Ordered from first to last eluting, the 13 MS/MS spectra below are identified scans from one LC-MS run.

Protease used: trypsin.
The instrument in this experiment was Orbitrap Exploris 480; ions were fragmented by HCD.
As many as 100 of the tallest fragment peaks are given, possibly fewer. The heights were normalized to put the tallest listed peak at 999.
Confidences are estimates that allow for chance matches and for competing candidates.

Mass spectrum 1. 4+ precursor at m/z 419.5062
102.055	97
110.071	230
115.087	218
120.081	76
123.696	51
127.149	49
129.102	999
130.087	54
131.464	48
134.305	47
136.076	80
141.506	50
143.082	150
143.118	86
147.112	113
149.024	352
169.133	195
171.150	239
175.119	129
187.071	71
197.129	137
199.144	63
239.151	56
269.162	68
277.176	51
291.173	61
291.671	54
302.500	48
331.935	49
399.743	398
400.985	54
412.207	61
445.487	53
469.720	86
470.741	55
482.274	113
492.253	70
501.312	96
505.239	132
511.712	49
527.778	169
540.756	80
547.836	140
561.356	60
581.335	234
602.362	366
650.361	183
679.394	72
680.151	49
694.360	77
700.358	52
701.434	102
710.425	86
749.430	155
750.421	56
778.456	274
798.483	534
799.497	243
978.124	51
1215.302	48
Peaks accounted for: {"102.06": "imm E", "129.10": "y1-H2O", "130.09": "y1-NH3", "147.11": "y1", "171.15": "a2", "199.14": "b2", "291.17": "b5(2+)", "399.74": "y7(2+)", "482.27": "VRPE internal", "501.31": "y4", "547.84": "y10(2+)", "581.34": "b5", "602.36": "y5", "701.43": "y6", "749.43": "b7", "798.48": "y7"}
Best candidate: VVRPEPAKPVTTRPK - almost certain
Monoisotopic mass: 1673.9941 Da
Precursor error: +1.0 ppm
Measured neutral mass: 1673.996 Da
Stretches of unproven order: R3-E5, P6-A7, T12-P14

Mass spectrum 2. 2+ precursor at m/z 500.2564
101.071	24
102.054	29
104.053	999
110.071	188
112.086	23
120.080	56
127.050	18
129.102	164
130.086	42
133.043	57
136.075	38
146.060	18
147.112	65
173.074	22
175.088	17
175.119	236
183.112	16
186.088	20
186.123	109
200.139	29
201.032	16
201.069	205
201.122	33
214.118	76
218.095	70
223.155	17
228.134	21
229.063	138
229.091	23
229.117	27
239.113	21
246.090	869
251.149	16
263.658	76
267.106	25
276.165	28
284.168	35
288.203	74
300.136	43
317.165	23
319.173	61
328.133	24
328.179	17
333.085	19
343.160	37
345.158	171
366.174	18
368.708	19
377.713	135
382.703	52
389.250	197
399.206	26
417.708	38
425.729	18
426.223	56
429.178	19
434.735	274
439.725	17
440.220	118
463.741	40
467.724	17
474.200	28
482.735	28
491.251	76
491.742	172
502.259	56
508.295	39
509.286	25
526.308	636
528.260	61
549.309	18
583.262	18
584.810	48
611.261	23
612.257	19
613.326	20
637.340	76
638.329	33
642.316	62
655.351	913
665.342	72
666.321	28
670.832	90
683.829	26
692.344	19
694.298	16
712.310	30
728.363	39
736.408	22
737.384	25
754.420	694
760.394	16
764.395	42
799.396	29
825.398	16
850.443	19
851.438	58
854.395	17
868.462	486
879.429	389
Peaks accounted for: {"102.05": "imm E", "104.05": "imm M", "110.07": "imm H", "112.09": "imm R-NH3", "175.12": "y1", "186.12": "NV-CO internal", "201.12": "VE-CO internal", "214.12": "NV internal", "218.10": "a2", "229.06": "b2-NH3", "229.12": "VE internal", "239.11": "HT internal", "246.09": "b2", "263.66": "y4(2+)", "267.11": "EH internal", "288.20": "y2", "317.17": "a3", "319.17": "y5-H2O(2+)", "328.13": "b3-NH3", "328.18": "y5(2+)", "343.16": "NVE internal", "345.16": "b3", "366.17": "VEH internal", "368.71": "y6-H2O(2+)", "377.71": "y6(2+)", "389.25": "y3", "425.73": "y7-H2O(2+)", "426.22": "y7-NH3(2+)", "434.74": "y7(2+)", "474.20": "b4", "491.25": "precursor-H2O(2+)", "491.74": "precursor-NH3(2+)", "508.30": "y4-H2O", "509.29": "y4-NH3", "526.31": "y4", "583.26": "a5", "611.26": "b5", "637.34": "y5-H2O", "638.33": "y5-NH3", "655.35": "y5", "694.30": "b6-H2O", "712.31": "b6", "736.41": "y6-H2O", "754.42": "y6", "825.40": "b7", "850.44": "y7-H2O", "851.44": "y7-NH3", "868.46": "y7"}
Best candidate: MNVEHTLR - almost certain
Monoisotopic mass: 998.4967 Da
Precursor error: +1.5 ppm
Measured neutral mass: 998.498 Da
Stretches of unproven order: none

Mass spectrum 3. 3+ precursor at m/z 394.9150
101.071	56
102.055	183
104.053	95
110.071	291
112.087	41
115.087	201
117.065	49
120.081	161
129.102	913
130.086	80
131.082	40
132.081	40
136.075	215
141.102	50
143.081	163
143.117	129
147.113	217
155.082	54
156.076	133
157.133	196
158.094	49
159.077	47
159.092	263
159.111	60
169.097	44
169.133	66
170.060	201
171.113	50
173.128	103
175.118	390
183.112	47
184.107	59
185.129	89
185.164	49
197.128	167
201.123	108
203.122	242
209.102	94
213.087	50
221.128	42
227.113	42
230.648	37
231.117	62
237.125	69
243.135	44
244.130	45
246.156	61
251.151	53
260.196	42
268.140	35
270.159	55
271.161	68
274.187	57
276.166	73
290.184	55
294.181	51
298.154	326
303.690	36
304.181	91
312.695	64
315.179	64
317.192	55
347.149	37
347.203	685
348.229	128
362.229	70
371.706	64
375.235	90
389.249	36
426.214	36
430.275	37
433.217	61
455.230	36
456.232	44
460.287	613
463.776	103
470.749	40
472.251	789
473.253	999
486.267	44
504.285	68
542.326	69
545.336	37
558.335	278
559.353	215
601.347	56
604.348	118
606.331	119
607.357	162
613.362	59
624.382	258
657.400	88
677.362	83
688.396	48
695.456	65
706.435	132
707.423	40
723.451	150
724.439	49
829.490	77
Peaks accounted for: {"102.06": "imm E", "112.09": "imm R-NH3", "158.09": "y1-NH3", "175.12": "y1", "230.65": "y4(2+)", "276.17": "y2", "303.69": "b5-H2O(2+)", "304.18": "b5-NH3(2+)", "312.70": "b5(2+)", "347.20": "y3", "362.23": "b6(2+)", "460.29": "y4", "542.33": "y5-NH3", "559.35": "y5", "607.36": "b5-NH3", "624.38": "b5", "688.40": "y6", "695.46": "a6", "723.45": "b6"}
Best candidate: KRLPEVIATR - almost certain
Monoisotopic mass: 1181.7244 Da
Precursor error: -1.1 ppm
Measured neutral mass: 1181.723 Da
Stretches of unproven order: K1-P4

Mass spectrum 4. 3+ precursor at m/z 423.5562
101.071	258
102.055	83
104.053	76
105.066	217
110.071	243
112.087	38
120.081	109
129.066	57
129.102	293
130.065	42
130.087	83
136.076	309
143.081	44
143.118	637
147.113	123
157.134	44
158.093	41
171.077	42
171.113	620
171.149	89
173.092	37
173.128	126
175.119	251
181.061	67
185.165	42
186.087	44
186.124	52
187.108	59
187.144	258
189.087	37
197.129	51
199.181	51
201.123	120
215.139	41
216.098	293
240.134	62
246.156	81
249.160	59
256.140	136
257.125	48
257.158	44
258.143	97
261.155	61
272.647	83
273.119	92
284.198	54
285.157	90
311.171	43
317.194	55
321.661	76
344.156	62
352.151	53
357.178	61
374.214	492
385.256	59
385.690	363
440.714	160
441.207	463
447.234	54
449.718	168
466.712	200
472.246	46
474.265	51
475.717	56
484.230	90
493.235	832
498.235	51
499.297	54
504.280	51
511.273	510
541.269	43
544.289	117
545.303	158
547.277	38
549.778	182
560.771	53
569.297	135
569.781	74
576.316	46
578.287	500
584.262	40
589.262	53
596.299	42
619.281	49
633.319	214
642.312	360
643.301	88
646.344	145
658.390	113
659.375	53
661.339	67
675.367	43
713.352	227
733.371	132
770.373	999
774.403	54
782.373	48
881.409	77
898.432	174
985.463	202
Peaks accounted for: {"101.07": "imm Q", "104.05": "imm M", "110.07": "imm H", "112.09": "imm R-NH3", "129.07": "GA internal", "143.08": "AA internal", "143.12": "a2", "158.09": "y1-NH3", "171.11": "b2", "173.13": "LS-CO internal", "175.12": "y1", "186.09": "QG internal", "201.12": "LS internal", "216.10": "SQ internal", "240.13": "GLS-H2O internal", "246.16": "y2", "256.14": "y5(2+)", "257.13": "QGA internal", "258.14": "GLS internal", "273.12": "SQG internal", "284.20": "b3", "317.19": "y3", "321.66": "y6(2+)", "344.16": "SQGA internal", "357.18": "y7(2+)", "374.21": "y4", "385.69": "y8(2+)", "441.21": "y9-NH3(2+)", "449.72": "y9(2+)", "484.23": "y10-H2O(2+)", "493.24": "y10(2+)", "511.27": "y5", "541.27": "y11-NH3(2+)", "549.78": "y11(2+)", "578.29": "y12(2+)", "642.31": "y6", "713.35": "y7", "770.37": "y8", "881.41": "y9-NH3", "898.43": "y9", "985.46": "y10"}
Best candidate: LGLSQGAMHGAAR - almost certain
Monoisotopic mass: 1267.6455 Da
Precursor error: +1.0 ppm
Measured neutral mass: 1267.647 Da
Stretches of unproven order: none

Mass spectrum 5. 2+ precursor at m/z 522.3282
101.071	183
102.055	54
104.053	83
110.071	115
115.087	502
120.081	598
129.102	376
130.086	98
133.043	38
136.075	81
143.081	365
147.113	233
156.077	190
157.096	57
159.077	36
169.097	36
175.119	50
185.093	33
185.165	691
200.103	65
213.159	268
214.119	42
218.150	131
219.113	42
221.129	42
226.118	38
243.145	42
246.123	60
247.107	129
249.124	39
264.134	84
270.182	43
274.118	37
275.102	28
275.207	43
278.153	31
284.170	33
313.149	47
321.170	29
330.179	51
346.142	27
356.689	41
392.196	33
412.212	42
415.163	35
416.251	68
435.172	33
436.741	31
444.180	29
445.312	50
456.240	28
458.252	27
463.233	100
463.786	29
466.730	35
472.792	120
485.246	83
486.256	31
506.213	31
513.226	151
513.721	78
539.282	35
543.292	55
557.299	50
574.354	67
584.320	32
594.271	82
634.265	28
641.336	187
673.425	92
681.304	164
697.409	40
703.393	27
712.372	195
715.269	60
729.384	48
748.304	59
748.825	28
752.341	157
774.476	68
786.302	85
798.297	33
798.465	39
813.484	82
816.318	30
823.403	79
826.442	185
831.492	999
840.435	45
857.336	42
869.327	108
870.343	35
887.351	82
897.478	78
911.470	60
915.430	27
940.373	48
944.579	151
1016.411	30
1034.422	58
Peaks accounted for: {"102.06": "imm E", "129.10": "y1-H2O", "130.09": "y1-NH3", "147.11": "y1", "185.17": "a2", "213.16": "b2", "270.18": "b3", "275.21": "y2", "416.25": "y8(2+)", "445.31": "y4", "463.79": "y9-H2O(2+)", "472.79": "y9(2+)", "574.35": "y5", "673.43": "y6", "774.48": "y7", "813.48": "y8-H2O", "831.49": "y8", "944.58": "y9"}
Best candidate: VLGTVEGLKK - almost certain
Monoisotopic mass: 1042.6386 Da
Precursor error: +3.1 ppm
Measured neutral mass: 1042.642 Da
Stretches of unproven order: G7-L8
Probable co-eluting peptide: AAAAC(+57.02)HSGMATFAQAGVSNKH (4+), giving b2 143.08, y1 156.08, b3 214.12, y2 284.17, y4 485.25, y6 641.34, y7 712.37, y8 840.44, b9 857.34, y9 911.47

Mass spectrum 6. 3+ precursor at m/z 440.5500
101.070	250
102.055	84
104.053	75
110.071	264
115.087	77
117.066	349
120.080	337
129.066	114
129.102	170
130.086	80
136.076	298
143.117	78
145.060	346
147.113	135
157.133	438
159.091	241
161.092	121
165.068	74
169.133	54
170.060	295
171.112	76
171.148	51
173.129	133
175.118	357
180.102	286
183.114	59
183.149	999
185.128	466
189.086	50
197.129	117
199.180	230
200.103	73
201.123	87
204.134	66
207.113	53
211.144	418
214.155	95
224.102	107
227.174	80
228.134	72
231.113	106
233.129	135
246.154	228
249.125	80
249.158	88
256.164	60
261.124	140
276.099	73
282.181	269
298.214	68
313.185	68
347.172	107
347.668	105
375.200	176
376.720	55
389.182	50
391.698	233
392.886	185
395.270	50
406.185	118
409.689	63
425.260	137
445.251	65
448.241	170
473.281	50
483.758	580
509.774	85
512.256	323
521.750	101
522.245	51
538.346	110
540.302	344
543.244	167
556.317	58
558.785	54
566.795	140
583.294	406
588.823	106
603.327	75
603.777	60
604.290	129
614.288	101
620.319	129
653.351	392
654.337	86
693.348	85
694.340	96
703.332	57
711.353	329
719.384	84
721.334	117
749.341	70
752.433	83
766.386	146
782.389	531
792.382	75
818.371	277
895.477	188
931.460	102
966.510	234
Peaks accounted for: {"101.07": "imm Q", "104.05": "imm M", "110.07": "imm H", "120.08": "imm F", "175.12": "y1", "197.13": "b2-CH4SO", "233.13": "a2", "261.12": "b2", "389.18": "b3", "406.19": "y3", "409.69": "y7(2+)", "521.75": "y9-NH3(2+)", "543.24": "y4", "603.78": "y10(2+)", "818.37": "y7", "931.46": "y8"}
Best candidate: IM(+15.99)QLGFAHAC(+57.02)R - highly likely
Monoisotopic mass: 1318.6274 Da
Precursor error: +0.5 ppm
Measured neutral mass: 1318.628 Da
Stretches of unproven order: G5-A7, A9-C10
Probable co-eluting peptide: GSPLALAQAHEAR (3+), giving b2 145.06, y2 246.15, y3 375.20, y4 512.26, y5 583.29, y6 711.35, y7 782.39, y8 895.48, y9 966.51

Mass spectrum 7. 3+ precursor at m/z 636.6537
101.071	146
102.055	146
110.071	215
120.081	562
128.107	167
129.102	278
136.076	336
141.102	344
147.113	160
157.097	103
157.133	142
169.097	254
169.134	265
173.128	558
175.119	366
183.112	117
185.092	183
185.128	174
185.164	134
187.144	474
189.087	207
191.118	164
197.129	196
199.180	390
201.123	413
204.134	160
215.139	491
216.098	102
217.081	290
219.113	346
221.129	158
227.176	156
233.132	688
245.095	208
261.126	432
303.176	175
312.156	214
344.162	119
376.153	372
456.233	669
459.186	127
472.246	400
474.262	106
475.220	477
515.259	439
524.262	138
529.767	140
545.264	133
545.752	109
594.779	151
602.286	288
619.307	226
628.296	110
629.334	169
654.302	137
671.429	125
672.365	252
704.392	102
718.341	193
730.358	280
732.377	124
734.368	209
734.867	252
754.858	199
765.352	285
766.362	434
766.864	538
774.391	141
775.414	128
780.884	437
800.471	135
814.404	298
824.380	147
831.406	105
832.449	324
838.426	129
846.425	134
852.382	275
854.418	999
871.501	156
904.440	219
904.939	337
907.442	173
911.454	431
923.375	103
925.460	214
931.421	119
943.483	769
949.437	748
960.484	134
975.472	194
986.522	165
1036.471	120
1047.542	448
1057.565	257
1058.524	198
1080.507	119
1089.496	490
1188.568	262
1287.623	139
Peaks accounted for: {"102.06": "imm E", "120.08": "imm F", "173.13": "a2", "175.12": "y1", "183.11": "b2-H2O", "201.12": "b2", "629.33": "y11(2+)", "672.37": "y6", "730.36": "y13(2+)", "765.35": "b7", "780.88": "y14(2+)", "854.42": "y15(2+)", "904.94": "y16(2+)"}
Best candidate: VTFTSDNRSDLPEVTAR - almost certain
Monoisotopic mass: 1906.9385 Da
Precursor error: +0.4 ppm
Measured neutral mass: 1906.939 Da
Stretches of unproven order: S5-D6, R8-L11, P12-A16
Probable co-eluting peptide: LTSTAAIDTSPSYSPDGAR (3+), giving b2 215.14, y3 303.18, y5 515.26, y6 602.29, y8 852.38, y9 949.44, y10 1036.47

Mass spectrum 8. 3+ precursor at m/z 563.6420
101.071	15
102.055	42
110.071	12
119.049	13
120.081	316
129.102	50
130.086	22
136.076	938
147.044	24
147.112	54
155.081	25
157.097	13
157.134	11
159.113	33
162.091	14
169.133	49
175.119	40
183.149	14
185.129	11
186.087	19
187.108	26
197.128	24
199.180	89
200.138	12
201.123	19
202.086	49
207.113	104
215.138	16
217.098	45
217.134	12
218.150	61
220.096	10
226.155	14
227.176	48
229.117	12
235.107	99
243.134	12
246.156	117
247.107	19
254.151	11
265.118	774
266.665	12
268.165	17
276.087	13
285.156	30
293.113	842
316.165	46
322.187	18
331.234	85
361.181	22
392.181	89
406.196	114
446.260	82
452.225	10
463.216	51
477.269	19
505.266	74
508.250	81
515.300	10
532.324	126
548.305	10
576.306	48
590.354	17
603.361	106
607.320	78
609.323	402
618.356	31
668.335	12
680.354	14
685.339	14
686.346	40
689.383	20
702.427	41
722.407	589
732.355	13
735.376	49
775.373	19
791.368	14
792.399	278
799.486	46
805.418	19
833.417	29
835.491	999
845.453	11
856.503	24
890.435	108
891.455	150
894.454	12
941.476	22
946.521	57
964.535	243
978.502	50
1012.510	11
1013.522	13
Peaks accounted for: {"102.06": "imm E", "120.08": "imm F", "175.12": "y1", "266.67": "y4(2+)", "322.19": "y2", "515.30": "y4-NH3", "532.32": "y4", "603.36": "y5", "668.34": "b6-H2O", "686.35": "b6", "702.43": "y6", "799.49": "y7", "805.42": "a7", "833.42": "b7", "856.50": "y8", "890.44": "b8"}
Best candidate: VAREETFGPVAPLFR - highly likely
Monoisotopic mass: 1687.9046 Da
Precursor error: -0.2 ppm
Measured neutral mass: 1687.904 Da
Stretches of unproven order: V1-T6, P12-L13
Probable co-eluting peptide: YEIIYDLAK (2+), giving y1 147.11, y2 218.15, b2 293.11, y3 331.23, b3 406.20, y4 446.26, y5 609.32, y6 722.41, y7 835.49, y8 964.54

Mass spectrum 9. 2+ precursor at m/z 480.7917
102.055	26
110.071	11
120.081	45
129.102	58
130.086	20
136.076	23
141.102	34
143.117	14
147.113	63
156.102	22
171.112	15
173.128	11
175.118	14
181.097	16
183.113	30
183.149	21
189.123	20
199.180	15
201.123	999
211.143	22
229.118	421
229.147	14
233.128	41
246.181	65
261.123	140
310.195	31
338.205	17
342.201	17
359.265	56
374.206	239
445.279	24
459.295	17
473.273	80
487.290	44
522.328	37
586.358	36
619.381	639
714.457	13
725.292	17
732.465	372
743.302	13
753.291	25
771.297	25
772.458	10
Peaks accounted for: {"129.10": "y1-H2O", "130.09": "y1-NH3", "136.08": "imm Y", "147.11": "y1", "183.15": "IP-CO internal", "201.12": "a2", "211.14": "IP internal", "229.12": "b2", "233.13": "PY-CO internal", "246.18": "y2", "261.12": "PY internal", "310.20": "y5(2+)", "342.20": "b3", "359.27": "y3", "374.21": "IPY internal", "473.27": "PYIV internal", "487.29": "IIPY internal", "522.33": "y4", "619.38": "y5", "732.47": "y6"}
Best candidate: DIIPYIVK - almost certain
Monoisotopic mass: 959.5692 Da
Precursor error: -0.3 ppm
Measured neutral mass: 959.569 Da
Stretches of unproven order: D1-I2

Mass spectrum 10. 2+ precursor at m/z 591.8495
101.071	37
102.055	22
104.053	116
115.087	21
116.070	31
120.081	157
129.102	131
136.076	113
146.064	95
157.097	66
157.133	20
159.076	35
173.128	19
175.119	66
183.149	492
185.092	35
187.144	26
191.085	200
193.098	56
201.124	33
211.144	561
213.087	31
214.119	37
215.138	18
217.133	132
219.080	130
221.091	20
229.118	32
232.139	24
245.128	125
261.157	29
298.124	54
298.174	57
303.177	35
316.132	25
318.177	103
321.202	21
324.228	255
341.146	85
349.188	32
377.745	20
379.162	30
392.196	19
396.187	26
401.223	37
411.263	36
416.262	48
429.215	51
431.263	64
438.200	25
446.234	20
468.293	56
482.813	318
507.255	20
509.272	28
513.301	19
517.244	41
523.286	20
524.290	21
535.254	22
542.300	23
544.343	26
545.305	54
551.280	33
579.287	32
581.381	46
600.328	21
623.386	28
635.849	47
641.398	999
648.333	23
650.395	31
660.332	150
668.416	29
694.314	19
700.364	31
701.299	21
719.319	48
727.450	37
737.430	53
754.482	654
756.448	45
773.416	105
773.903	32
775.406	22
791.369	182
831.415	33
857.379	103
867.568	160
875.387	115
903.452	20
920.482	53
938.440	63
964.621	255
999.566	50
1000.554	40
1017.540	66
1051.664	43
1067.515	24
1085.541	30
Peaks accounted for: {"104.05": "imm M", "129.10": "y1-H2O", "191.09": "a2", "219.08": "b2", "261.16": "y3", "298.12": "b3-H2O", "298.17": "SPI internal", "316.13": "b3", "318.18": "y4", "321.20": "y7(2+)", "324.23": "PIL internal", "377.75": "y8(2+)", "401.22": "a4", "411.26": "SPIL internal", "429.22": "b4", "431.26": "y5", "482.81": "y10(2+)", "524.29": "b5-H2O", "542.30": "b5", "544.34": "y6", "641.40": "y7", "754.48": "y8", "867.57": "y9", "964.62": "y10", "1051.66": "y11"}
Best candidate: MSPILPLIGGGK - almost certain
Monoisotopic mass: 1181.6842 Da
Precursor error: +0.2 ppm
Measured neutral mass: 1181.684 Da
Stretches of unproven order: G10-K12
Probable co-eluting peptide: RTPLLSSPFLDEIAGR (3+), giving y1 175.12, y2 232.14, y3 303.18, y4 416.26, b4 468.29, y5 545.31, b5 581.38, y6 660.33, y7 773.42, y8 920.48, b9 999.57, y9 1017.54

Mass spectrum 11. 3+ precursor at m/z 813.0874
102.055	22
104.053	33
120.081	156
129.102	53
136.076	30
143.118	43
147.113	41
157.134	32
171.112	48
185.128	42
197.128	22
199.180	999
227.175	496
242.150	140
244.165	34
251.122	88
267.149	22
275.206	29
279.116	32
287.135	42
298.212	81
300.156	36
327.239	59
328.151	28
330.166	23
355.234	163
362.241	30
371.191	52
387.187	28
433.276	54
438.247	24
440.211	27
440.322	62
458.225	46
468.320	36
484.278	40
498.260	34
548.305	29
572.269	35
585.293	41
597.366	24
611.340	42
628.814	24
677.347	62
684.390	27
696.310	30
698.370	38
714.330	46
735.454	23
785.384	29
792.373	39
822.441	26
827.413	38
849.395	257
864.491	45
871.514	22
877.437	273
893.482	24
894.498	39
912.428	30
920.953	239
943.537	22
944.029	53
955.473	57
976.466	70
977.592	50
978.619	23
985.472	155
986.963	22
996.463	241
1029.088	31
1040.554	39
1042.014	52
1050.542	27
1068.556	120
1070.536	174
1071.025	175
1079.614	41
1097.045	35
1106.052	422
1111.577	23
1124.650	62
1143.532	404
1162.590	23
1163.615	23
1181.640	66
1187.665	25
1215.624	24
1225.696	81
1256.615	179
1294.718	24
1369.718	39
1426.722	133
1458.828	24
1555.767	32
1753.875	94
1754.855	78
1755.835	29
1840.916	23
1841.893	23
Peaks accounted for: {"102.06": "imm E", "120.08": "imm F", "129.10": "y1-H2O", "143.12": "GL-CO internal", "147.11": "y1", "171.11": "GL internal", "199.18": "a2", "227.18": "b2", "242.15": "IAG internal", "275.21": "y2", "298.21": "b3", "327.24": "a4", "328.15": "PTE internal", "330.17": "LES internal", "355.23": "b4", "362.24": "y3", "371.19": "AGLE internal", "433.28": "y4", "440.32": "a5", "468.32": "b5", "498.26": "PTEGL internal", "548.31": "y5", "572.27": "y10(2+)", "597.37": "b6", "611.34": "PTEGLI internal", "628.81": "y11(2+)", "677.35": "y6", "684.39": "b7", "792.37": "y7", "849.40": "y8", "864.49": "b9-H2O", "877.44": "y16(2+)", "920.95": "y17(2+)", "976.47": "y18-H2O(2+)", "985.47": "y18(2+)", "996.46": "y9", "1042.01": "y19(2+)", "1050.54": "b11-H2O", "1068.56": "b11", "1070.54": "y20(2+)", "1097.05": "y21-H2O(2+)", "1106.05": "y21(2+)", "1143.53": "y10", "1162.59": "y22(2+)", "1181.64": "b12", "1256.62": "y11", "1294.72": "b13", "1426.72": "y13", "1555.77": "y14", "1753.88": "y16", "1840.92": "y17"}
Best candidate: LIAGLESPTEGLIFFGDEDASKK - almost certain
Monoisotopic mass: 2436.2424 Da
Precursor error: -0.8 ppm
Measured neutral mass: 2436.240 Da
Stretches of unproven order: P8-T9
Probable co-eluting peptide: ALDSEAFANLLGSYR (2+), giving b2 185.13, b3 300.16, b4 387.19, y8 893.48, y9 1040.55

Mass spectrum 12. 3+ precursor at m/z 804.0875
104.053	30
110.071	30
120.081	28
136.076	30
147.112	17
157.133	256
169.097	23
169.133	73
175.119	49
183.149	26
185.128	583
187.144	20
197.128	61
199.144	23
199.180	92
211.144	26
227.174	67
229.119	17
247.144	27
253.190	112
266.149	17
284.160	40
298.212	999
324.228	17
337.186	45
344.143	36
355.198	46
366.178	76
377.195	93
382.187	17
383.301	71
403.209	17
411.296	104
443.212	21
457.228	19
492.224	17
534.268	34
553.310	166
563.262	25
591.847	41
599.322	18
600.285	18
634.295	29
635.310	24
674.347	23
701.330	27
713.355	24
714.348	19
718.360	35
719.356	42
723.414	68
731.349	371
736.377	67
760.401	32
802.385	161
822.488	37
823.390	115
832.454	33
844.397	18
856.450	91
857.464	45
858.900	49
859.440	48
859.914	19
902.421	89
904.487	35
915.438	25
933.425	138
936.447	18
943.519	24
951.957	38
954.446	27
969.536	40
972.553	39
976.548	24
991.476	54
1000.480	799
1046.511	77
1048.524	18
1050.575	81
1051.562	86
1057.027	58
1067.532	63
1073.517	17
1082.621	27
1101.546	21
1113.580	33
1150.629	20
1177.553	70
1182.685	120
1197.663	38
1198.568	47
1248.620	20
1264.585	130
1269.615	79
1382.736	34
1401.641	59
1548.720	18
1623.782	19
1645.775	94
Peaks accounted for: {"104.05": "imm M", "110.07": "imm H", "120.08": "imm F", "157.13": "a2", "169.10": "AP internal", "169.13": "PV-CO internal", "175.12": "y1", "183.15": "LP-CO internal", "185.13": "b2", "197.13": "PV internal", "211.14": "LP internal", "266.15": "PVS-H2O internal", "284.16": "PVS internal", "298.21": "b3", "324.23": "LLP internal", "355.20": "PVSA internal", "366.18": "y7(2+)", "377.20": "y3", "382.19": "PFH internal", "383.30": "a4", "411.30": "b4", "492.22": "y4", "563.26": "y5", "599.32": "PVSAPF internal", "634.30": "y6", "701.33": "y13(2+)", "731.35": "y7", "802.39": "y8", "823.39": "y15(2+)", "858.90": "y16(2+)", "902.42": "y17(2+)", "933.43": "y9", "951.96": "y18(2+)", "991.48": "y19-H2O(2+)", "1000.48": "y19(2+)", "1046.51": "y10", "1057.03": "y20(2+)", "1177.55": "y11", "1264.59": "y12", "1401.64": "y13", "1548.72": "y14", "1645.78": "y15"}
Best candidate: AILLPVSAPFHSMLMAPAADAMR - almost certain
Monoisotopic mass: 2409.2371 Da
Precursor error: +1.5 ppm
Measured neutral mass: 2409.241 Da
Stretches of unproven order: A1-I2, A21-M22
Probable co-eluting peptide: LLGQFDLVGLPPSPR (2+), giving b2 227.17, y5 553.31, b6 674.35, y7 723.41, y8 822.49, b9 943.52, y11 1197.66, y13 1382.74

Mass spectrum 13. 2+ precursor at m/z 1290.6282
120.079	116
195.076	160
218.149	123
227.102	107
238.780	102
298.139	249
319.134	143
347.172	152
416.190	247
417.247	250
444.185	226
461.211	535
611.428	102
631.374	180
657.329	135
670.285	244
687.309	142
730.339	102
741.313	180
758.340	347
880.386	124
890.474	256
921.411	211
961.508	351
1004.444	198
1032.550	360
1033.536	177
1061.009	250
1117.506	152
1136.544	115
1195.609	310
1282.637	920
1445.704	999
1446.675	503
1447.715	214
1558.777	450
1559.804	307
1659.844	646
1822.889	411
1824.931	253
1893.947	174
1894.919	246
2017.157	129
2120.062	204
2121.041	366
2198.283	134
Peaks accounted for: {"120.08": "imm F", "218.15": "y2", "227.10": "PE internal", "298.14": "PEA internal", "347.17": "b4", "416.19": "GFNP internal", "417.25": "y5", "444.19": "b5-NH3", "461.21": "b5", "631.37": "y7", "670.29": "b7-NH3", "687.31": "b7", "741.31": "b8-NH3", "758.34": "b8", "890.47": "y9", "921.41": "b9", "961.51": "y10", "1004.44": "b10-H2O", "1032.55": "y11", "1195.61": "y12", "1282.64": "y13", "1445.70": "y14", "1558.78": "y15", "1659.84": "y16", "1822.89": "y17", "1893.95": "y18", "2120.06": "y20"}
Best candidate: AAGFNPEAYTLYSYAAMQTIAGAAK - almost certain
Monoisotopic mass: 2579.2366 Da
Precursor error: +2.0 ppm
Measured neutral mass: 2579.242 Da
Stretches of unproven order: A1-F4, P6-E7, M17-Q18, T19-I20, A21-A23, A24-K25